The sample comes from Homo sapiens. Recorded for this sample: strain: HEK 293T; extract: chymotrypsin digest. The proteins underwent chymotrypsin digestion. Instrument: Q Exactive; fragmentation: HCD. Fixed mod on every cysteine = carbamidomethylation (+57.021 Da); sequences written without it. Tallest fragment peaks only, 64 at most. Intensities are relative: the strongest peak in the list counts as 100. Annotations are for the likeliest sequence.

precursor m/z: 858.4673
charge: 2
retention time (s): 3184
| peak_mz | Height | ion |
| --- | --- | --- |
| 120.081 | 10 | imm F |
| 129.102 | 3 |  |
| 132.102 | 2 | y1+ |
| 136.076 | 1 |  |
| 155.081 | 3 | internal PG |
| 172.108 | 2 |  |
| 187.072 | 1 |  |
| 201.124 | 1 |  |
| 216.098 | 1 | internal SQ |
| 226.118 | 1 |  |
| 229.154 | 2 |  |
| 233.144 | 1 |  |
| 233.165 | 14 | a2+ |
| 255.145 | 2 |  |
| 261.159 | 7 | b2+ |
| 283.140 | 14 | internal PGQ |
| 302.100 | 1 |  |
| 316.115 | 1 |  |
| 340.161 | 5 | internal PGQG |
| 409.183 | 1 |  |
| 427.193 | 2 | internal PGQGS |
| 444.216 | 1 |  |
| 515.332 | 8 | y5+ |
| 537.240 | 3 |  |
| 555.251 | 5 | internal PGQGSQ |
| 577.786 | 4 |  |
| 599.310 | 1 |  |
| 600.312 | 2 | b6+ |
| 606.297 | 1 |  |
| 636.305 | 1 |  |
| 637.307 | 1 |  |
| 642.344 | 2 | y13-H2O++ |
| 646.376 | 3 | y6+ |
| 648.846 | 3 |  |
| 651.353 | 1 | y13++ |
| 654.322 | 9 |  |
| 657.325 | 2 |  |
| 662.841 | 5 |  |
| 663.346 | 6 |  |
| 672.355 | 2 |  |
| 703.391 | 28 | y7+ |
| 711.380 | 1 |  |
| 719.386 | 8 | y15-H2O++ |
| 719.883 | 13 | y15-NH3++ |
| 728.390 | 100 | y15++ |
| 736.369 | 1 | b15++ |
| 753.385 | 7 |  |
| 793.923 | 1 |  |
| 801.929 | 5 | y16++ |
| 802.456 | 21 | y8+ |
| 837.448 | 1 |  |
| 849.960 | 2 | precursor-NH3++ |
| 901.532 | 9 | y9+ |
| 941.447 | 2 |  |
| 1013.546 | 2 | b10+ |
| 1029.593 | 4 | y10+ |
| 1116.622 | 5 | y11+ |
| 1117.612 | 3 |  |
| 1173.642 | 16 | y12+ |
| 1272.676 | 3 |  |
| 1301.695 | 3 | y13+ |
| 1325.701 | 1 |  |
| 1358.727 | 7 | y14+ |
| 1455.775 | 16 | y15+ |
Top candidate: LFPGQGSQVVGMGRGLL
Est. probability: 99%
Mods: none; Intensity explained: 80%; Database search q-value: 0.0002; Measured neutral mass: 1714.920 Da